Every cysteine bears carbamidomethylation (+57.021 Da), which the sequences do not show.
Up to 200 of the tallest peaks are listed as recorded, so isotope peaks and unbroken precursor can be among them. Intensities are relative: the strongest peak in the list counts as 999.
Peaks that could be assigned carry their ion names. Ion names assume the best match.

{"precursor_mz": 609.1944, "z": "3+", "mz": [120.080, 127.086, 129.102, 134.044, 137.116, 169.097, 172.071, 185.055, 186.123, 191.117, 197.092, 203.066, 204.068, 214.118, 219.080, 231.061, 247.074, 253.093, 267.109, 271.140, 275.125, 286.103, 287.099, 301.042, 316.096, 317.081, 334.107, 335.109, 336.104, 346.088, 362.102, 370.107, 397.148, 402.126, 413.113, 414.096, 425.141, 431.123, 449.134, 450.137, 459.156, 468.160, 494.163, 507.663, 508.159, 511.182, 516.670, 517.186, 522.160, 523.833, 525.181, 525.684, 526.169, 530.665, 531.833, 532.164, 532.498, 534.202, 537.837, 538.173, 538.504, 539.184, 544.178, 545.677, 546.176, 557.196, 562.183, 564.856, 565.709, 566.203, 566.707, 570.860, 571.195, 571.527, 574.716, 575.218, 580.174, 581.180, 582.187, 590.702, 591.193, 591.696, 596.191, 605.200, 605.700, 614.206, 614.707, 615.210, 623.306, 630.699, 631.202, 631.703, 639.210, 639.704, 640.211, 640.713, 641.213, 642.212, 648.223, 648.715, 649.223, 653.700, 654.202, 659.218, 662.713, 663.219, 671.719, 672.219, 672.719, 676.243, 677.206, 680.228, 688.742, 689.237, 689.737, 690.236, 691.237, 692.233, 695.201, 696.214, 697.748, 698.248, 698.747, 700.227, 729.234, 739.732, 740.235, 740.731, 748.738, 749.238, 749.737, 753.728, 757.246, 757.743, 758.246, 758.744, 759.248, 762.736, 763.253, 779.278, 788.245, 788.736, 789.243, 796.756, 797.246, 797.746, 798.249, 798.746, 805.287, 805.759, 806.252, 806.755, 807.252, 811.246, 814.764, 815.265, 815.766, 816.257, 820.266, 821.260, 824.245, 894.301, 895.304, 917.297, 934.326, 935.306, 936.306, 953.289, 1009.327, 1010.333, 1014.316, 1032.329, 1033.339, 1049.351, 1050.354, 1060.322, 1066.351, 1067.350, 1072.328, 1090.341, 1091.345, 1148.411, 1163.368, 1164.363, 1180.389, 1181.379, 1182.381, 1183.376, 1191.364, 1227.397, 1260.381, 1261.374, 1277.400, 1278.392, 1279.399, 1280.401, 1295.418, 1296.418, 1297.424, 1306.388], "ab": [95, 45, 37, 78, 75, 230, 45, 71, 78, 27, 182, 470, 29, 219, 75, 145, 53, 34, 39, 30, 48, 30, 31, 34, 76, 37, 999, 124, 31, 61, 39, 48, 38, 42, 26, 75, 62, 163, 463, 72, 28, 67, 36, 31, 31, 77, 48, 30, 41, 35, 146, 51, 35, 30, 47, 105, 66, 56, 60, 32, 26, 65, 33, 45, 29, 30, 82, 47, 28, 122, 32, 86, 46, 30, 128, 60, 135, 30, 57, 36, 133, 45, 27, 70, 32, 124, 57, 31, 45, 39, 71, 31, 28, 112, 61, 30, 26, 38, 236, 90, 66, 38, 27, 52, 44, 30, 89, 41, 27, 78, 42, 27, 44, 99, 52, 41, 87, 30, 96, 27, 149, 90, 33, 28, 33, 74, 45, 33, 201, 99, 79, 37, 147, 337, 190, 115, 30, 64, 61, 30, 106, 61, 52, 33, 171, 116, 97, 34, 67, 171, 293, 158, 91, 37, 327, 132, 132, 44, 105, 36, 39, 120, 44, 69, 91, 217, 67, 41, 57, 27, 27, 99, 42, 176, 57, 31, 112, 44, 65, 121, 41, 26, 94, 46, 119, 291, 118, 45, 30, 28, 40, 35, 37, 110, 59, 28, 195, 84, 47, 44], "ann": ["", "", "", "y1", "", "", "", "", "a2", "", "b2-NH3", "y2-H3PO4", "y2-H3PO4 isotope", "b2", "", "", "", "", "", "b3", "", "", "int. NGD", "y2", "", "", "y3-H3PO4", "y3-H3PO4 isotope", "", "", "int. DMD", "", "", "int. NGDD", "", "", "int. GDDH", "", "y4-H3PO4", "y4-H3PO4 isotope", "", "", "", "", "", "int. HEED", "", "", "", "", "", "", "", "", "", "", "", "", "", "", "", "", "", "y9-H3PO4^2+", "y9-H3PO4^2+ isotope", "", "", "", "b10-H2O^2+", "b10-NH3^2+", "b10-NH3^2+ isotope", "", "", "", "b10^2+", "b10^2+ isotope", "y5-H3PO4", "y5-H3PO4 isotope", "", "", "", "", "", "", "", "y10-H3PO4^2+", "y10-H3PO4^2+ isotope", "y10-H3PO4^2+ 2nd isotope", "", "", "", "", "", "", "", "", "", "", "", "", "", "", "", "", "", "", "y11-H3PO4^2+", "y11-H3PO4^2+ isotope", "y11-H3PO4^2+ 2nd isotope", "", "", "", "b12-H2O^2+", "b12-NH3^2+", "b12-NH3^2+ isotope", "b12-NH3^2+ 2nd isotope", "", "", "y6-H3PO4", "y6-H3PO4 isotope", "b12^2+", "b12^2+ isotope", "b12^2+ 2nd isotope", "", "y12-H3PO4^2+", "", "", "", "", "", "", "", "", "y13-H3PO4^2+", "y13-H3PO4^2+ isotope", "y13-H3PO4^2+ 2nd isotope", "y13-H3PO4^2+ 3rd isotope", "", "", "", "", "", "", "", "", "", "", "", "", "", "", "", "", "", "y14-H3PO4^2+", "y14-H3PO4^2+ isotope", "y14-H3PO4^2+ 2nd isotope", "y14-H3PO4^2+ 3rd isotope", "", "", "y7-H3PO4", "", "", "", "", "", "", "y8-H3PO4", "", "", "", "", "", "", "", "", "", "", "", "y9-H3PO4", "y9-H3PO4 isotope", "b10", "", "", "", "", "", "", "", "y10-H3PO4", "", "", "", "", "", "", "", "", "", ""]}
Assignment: VNGDDHHEEDMDMS[+79.9663]D (prob. 0.99)
Formula: C66H97N20O35PS2
Precursor error: +0.5 ppm
Explained intensity: 38%
Organism: Homo sapiens
Order not shown by the fragments: V1-N2, D4-D10, M11-D12

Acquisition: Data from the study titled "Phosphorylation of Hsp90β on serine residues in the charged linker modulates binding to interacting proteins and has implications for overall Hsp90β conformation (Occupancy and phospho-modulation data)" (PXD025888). Biological source: Homo sapiens. Instrument for these spectra: Orbitrap Fusion.